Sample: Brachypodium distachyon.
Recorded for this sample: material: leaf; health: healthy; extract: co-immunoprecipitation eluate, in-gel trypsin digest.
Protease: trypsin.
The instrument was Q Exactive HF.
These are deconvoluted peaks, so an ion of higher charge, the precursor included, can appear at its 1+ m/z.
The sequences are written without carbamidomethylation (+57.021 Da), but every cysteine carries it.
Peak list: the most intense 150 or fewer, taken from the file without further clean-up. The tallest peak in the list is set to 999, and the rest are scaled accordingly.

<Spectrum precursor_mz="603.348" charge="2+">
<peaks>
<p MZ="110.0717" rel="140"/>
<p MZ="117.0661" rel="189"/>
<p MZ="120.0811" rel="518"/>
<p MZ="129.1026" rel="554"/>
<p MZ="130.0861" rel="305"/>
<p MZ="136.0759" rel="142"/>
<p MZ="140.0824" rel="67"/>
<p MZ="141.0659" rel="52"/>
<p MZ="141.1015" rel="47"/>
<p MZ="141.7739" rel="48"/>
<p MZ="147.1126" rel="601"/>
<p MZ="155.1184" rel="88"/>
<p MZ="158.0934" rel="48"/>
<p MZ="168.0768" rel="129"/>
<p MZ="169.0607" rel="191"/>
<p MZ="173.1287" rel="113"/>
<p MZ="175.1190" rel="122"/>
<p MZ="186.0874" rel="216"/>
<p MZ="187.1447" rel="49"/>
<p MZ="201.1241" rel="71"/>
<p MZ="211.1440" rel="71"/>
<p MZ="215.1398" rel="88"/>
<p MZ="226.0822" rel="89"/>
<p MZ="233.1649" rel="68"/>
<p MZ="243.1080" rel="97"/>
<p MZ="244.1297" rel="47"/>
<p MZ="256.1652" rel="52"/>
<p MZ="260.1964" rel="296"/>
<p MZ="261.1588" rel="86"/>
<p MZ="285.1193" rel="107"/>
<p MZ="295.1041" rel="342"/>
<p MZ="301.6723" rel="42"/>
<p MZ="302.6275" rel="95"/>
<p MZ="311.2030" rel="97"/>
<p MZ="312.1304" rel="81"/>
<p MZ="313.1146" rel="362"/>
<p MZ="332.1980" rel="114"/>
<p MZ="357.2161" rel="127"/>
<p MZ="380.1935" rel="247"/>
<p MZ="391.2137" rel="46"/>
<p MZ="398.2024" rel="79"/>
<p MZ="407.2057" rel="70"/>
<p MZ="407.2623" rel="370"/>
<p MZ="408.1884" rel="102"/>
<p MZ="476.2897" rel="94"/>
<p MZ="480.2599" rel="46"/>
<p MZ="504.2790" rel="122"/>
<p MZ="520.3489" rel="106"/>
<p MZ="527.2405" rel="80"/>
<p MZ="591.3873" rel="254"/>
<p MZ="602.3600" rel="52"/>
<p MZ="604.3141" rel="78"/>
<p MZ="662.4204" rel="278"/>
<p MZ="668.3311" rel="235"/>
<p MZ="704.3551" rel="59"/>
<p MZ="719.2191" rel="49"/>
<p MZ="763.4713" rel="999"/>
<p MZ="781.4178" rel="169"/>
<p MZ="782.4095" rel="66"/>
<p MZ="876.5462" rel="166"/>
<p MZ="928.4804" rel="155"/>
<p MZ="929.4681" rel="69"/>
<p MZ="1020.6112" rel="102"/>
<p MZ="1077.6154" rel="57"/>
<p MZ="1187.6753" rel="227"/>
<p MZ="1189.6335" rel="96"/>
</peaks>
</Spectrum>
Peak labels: [(763.47, "y(7)"), (147.11, "y(1)"), (129.10, "y(1)-H2O"), (120.08, "Imm-F"), (407.26, "y(3)"), (313.11, "b(4)-NH3"), (130.09, "y(1)-NH3"), (260.20, "y(2)"), (662.42, "y(6)"), (591.39, "y(5)"), (668.33, "b(8)-H2O"), (186.09, "b(2)"), (169.06, "b(2)-NH3"), (781.42, "b(9)-H2O"), (876.55, "y(8)"), (928.48, "b(10)-H2O"), (168.08, "b(2)-H2O"), (332.20, "internal ALF"), (173.13, "internal SI-CO"), (520.35, "y(4)"), (1020.61, "y(10)"), (243.11, "b(3)"), (226.08, "b(3)-NH3"), (215.14, "internal IT"), (261.16, "internal LF"), (312.13, "b(4)-H2O"), (527.24, "b(6)-NH3"), (201.12, "internal SI"), (929.47, "b(10)-NH3"), (233.16, "internal LF-CO"), (782.41, "b(9)-NH3"), (1077.62, "y(11)"), (256.17, "internal AAL"), (187.14, "internal IT-CO"), (158.09, "a(2)"), (244.13, "internal TAA")]
Top candidate: QGGSITAALFLK
Confidence in the match: 0.99
Modifications: none
Elemental formula: C55H92N14O16
Cleavages seen: 11 of 11
Protein: Cytosol aminopeptidase domain-containing protein (LOC112272028, I1IDF4)
Taxon: Brachypodium distachyon
Measured neutral mass: 1204.681 Da